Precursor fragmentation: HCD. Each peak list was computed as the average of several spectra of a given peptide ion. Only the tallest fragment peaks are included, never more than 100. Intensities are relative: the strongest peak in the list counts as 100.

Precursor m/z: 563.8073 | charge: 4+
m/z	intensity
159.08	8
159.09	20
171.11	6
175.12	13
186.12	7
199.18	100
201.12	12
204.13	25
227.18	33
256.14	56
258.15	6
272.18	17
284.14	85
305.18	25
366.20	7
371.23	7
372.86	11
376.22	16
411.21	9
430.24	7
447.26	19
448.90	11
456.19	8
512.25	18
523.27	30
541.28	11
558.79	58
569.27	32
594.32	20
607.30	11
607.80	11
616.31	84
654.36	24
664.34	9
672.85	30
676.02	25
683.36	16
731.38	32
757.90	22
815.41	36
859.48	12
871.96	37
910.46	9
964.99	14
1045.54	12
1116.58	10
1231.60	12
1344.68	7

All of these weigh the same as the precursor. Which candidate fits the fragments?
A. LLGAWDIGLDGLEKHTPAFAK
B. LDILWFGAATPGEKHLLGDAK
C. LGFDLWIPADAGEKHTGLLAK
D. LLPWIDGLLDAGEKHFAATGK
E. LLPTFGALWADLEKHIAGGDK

Selected: D, LLPWIDGLLDAGEKHFAATGK. Per candidate, the matched b and y ions number 2 for A, 0 for B, 1 for C, 26 for D and 4 for E.

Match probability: 0.99
Identified fragments: {"int(TG)": 159.08, "Imm-W": 159.09, "int(GL)": 171.11, "y2-H2O": 186.12, "a2": 199.18, "y2": 204.13, "b2": 227.18, "int(PW-CO)": 256.14, "int(EK)": 258.15, "int(PW)": 284.14, "y3": 305.18, "y7 2+": 366.20, "y11 3+": 372.86, "y4": 376.22, "y12 3+": 411.21, "y8 2+": 430.24, "y5": 447.26, "y13 3+": 448.90, "int(PWID)": 512.25, "y10 2+": 523.27, "y11 2+": 558.79, "int(PWIDG)": 569.27, "y6": 594.32, "y12-H2O 2+": 607.30, "y12-NH3 2+": 607.80, "y12 2+": 616.31, "y13 2+": 672.85, "y19 3+": 676.02, "y7": 731.38, "y15 2+": 757.90, "y16 2+": 815.41, "y8": 859.48, "y17 2+": 871.96, "y18 2+": 964.99, "y10": 1045.54, "y11": 1116.58, "y12": 1231.60, "y13": 1344.68}